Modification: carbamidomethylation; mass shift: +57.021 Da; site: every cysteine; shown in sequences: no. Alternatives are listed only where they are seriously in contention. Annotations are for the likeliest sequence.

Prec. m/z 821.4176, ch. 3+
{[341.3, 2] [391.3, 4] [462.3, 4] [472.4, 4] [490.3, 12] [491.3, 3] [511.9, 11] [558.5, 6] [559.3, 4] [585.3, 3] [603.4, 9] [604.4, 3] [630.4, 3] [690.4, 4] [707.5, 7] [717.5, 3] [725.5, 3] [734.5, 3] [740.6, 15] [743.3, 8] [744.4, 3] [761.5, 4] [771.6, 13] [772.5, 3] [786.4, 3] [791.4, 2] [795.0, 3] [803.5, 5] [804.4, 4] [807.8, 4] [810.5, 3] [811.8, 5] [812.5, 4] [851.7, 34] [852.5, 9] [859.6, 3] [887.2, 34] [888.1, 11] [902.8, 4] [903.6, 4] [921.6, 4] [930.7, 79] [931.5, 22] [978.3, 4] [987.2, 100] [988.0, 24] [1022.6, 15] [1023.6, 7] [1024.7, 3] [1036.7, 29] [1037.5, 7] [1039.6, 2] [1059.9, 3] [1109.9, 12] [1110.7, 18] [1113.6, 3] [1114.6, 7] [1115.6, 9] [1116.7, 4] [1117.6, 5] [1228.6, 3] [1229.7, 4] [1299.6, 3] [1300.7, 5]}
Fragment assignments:
  725.5 y7+
  1022.6 y10+
  511.9 y10++
  771.6 y15++
  851.7 y16++
  887.2 y17++
  930.7 y18++
  987.2 y19++
  1036.7 y20++
  1109.9 y21++
  740.6 y21+++
  391.3 b4+
  490.3 b5+
  603.4 b6+
  690.4 b7+
  761.5 b8+
  707.5 y7-H2O+
  1117.6 y11-H2O+
  585.3 b6-H2O+
  491.3 b5+ M+1
  604.4 b6+ M+1
  1023.6 y10+ M+1
What it could be:
1) SGVFVISACGFDSIPAESGILHAK (confidence 0.90)
Modifications: only the fixed ones
Molecular formula: C110H172N28O34S
Backbone bonds with an ion: 9 of 23
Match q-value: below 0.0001
Stretches of unproven order: S1-V3, G10-I14, P15-E17, S18-K24

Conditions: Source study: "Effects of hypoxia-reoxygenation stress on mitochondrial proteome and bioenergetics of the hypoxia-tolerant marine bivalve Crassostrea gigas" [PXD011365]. Sample: Magallana gigas. Sample conditions: material: gill mitochondria; extract: phosphoprotein-enriched mitochondrial proteins. Protease: trypsin. Fragment m/z values are accurate only to about 0.5.